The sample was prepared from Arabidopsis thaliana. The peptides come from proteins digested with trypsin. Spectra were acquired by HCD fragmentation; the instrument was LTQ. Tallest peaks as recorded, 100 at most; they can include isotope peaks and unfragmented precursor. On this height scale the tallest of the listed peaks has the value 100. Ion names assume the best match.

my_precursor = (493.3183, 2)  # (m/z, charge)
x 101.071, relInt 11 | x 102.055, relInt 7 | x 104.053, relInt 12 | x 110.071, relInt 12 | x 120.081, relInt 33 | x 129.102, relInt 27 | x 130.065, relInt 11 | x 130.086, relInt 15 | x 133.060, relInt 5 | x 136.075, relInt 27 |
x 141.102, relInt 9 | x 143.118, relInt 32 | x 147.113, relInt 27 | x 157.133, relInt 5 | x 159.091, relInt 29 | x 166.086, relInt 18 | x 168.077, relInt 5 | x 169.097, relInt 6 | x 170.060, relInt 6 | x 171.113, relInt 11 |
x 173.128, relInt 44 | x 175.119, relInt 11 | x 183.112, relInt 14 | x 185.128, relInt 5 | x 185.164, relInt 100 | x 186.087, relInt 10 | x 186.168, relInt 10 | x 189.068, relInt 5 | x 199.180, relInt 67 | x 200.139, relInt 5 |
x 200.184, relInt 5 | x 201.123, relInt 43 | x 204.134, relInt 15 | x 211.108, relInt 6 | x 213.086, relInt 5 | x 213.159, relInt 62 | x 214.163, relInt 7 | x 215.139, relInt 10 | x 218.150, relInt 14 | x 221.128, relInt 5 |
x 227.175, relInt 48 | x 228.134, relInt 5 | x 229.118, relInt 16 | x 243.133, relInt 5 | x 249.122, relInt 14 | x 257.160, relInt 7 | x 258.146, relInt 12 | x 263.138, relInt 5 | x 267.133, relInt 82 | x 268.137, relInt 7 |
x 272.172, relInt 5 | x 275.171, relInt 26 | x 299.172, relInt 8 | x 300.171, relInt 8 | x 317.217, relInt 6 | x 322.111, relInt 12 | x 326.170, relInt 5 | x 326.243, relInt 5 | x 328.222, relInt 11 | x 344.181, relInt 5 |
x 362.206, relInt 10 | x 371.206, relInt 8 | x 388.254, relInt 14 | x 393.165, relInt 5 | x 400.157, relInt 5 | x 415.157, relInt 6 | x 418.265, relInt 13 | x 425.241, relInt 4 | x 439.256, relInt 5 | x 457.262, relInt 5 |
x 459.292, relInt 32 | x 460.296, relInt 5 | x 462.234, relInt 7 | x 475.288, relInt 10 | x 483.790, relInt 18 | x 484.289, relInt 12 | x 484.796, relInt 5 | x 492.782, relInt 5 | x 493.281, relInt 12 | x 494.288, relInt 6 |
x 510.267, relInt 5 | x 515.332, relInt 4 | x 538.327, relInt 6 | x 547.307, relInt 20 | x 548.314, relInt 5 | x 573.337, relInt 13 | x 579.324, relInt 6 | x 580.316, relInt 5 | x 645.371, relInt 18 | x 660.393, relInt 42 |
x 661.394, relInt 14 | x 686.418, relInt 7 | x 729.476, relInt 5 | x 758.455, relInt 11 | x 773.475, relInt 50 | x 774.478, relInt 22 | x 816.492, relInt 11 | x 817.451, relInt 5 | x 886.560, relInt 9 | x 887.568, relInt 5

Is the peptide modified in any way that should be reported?
No modifications to list.

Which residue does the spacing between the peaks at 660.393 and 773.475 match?
The separation is 113.082, consistent with leucine or isoleucine (L/I) at residue mass 113.084.

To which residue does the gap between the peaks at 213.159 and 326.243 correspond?
Taking the difference yields 113.084, in agreement with leucine or isoleucine (L/I), residue mass 113.084.

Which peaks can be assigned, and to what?
imm(E) 102.055
y1-H2O 129.102
y1-NH3 130.086
y1 147.113
a2 185.164
a2 13C 186.168
y2-H2O 200.139
y2-NH3 201.123
b2 213.159
b2 13C 214.163
y2 218.150
y3 317.217
LET-H2O internal 326.170
b3 326.243
LET internal 344.181
y4 418.265
ILET internal 457.262
y5 547.307
y5 13C 548.314
y6 660.393
y6 13C 661.394
y7 773.475
y7 13C 774.478
y8 886.560
y8 13C 887.568

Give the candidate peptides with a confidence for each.
VLILETVAK
Certainty: almost certain
Further peaks fit a co-eluting peptide: QGLLNALAGK, 2+, precursor 492.80. Ions: b2 186.087, y2 204.134, y3 275.171, b3 299.172, y4 388.254, y5 459.292, y6 573.337, y7 686.418